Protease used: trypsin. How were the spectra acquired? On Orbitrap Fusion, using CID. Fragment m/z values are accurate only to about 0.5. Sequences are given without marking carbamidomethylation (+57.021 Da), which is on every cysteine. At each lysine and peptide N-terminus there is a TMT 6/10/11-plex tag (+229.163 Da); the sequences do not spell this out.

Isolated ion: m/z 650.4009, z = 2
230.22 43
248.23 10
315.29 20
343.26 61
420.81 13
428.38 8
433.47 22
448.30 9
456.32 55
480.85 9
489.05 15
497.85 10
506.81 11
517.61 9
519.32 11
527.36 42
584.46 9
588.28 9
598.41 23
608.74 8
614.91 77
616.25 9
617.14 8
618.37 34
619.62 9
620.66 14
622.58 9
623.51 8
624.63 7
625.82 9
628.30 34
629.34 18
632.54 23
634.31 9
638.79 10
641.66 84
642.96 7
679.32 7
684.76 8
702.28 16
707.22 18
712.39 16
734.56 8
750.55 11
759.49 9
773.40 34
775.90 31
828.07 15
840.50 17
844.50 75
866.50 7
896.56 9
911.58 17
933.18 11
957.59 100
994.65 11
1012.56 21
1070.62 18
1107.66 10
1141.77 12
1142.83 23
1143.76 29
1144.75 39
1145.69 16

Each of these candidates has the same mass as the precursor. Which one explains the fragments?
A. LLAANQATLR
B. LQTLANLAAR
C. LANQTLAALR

A, LLAANQATLR. Matching b and y ions: 13 for A, 3 for B and 3 for C.

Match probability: 99%
Fragment annotation: y9 (957.59); precursor-H2O++ (641.66); y8 (844.50); b1 (343.26); b2 (456.32); b3 (527.36); y7 (773.40); b4 (598.41); b8 (1012.56); a1 (315.29); b7 (911.58); b6 (840.50); y6 (702.28); b5 (712.39); b8-H2O (994.65); b9-H2O (1107.66); y5 (588.28); a2 (428.38)